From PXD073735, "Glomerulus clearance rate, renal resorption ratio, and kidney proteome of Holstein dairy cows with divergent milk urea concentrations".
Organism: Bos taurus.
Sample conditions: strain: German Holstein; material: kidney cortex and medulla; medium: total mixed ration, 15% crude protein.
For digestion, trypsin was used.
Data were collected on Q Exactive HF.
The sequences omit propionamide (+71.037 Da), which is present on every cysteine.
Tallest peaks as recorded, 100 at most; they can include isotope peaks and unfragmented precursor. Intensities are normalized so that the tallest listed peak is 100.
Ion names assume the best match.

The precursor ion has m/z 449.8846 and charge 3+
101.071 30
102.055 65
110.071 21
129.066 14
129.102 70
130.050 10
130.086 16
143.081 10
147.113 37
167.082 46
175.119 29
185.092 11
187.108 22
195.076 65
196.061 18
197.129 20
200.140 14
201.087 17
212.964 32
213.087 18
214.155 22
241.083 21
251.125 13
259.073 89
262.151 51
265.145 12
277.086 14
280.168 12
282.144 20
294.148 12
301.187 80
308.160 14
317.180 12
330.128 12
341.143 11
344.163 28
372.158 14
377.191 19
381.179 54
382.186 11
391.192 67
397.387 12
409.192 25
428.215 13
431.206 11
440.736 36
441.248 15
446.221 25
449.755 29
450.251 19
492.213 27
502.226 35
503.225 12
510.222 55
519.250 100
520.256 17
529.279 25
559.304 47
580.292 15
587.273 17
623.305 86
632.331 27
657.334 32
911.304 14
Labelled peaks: 175.119 [y1] | 262.151 [y2] | 391.192 [y3] | 519.250 [y4] | 632.331 [y5] | 187.108 [b2] | 587.273 [b6] | 502.226 [y4-NH3] | 251.125 [y4-H2O++] | 308.160 [y5-NH3++] | 330.128 [internal AEE] | 101.071 [Imm-Q] | 102.055 [Imm-E] | 503.225 [y4-NH3 13C] | 520.256 [y4 13C]
Top hit: VSAAEEELQESR, almost certain, 99%
PTMs: none | Error: +0.4 ppm | Bonds covered: 7 of 11 | Protein: Ribosome binding protein 1 (RRBP1, F1MDC1) | Position in protein: 1309-1320 | Observed mass: 1346.632 Da | Order taken from the database: V1-S2, A3-E6